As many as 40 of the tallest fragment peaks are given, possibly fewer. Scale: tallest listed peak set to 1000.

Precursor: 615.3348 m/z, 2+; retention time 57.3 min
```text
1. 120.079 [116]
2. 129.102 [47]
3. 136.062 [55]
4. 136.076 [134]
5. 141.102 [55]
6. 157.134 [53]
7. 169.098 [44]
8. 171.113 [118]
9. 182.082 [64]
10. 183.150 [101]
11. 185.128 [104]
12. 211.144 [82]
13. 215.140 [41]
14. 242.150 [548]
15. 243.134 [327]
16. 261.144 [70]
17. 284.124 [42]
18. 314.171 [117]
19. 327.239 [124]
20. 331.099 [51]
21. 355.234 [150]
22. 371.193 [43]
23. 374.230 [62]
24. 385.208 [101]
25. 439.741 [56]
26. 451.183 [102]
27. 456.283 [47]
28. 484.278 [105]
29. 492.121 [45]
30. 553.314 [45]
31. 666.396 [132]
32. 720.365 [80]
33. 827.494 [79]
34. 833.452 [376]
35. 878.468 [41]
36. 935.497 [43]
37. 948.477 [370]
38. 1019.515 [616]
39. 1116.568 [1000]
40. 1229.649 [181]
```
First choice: LPADIRIPDGY
ID confidence: near certain, 99%
Other contenders: none
Modified residues: none | Theoretical neutral mass: 1228.6452 Da | Matched intensity: 57% | Cleavages seen: 8 of 10 | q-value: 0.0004 | Protein match: Cyclin-dependent kinase 17 (CDK17, Q00537) | Taxon: Homo sapiens
Assigned peaks: 136.076 -> Y immonium, 141.102 -> int PA-CO, 169.098 -> int PA, 182.082 -> y1, 183.150 -> a2, 211.144 -> b2, 284.124 -> int PAD, 451.183 -> y4, 666.396 -> b6, 720.365 -> y6, 833.452 -> y7, 948.477 -> y8, 1019.515 -> y9, 1116.568 -> y10, 1229.649 -> precursor

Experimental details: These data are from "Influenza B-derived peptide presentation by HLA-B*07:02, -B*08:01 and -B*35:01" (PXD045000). Species of origin: Homo sapiens. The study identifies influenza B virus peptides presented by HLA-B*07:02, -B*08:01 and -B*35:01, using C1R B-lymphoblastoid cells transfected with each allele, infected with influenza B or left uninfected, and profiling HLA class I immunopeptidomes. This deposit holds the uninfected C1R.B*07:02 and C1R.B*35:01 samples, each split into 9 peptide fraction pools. Experimental condition: strain: C1R.B*35:01; material: B-lymphoblastoid cells; genotype: transfected with HLA-B*35:01; treatment: uninfected; extract: HLA class I peptides immunopurified with W6/32 antibody; fraction: pool 2. Protease treatment was omitted before the peptides were measured. The spectra were recorded on Q Exactive.